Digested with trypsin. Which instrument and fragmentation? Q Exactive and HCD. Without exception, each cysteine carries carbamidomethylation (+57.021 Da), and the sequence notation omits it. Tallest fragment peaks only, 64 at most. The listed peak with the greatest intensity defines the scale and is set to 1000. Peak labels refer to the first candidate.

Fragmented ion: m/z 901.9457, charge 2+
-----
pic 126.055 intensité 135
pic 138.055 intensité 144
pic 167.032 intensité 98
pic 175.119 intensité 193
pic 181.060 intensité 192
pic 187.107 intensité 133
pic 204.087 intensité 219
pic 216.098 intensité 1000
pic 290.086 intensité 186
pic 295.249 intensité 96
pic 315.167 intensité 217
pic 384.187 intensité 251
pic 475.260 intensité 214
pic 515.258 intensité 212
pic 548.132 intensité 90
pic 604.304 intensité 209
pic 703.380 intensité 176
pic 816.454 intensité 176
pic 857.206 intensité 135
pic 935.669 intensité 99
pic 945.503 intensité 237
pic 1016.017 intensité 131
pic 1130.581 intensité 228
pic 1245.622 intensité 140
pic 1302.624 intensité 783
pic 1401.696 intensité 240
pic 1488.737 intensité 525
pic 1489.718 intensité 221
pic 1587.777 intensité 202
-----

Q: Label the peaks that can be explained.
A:
- 175.119: y1
- 187.107: internal VS
- 216.098: b2
- 315.167: b3
- 384.187: b4-18
- 475.260: y4
- 604.304: y5
- 703.380: y6
- 816.454: y7
- 945.503: y8
- 1130.581: y10
- 1245.622: y11
- 1302.624: y12
- 1401.696: y13
- 1488.737: y14
- 1587.777: y15

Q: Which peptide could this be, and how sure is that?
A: {"SQVSVGDNAELVENSVR": "99%"}

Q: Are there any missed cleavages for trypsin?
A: Missed sites: 0.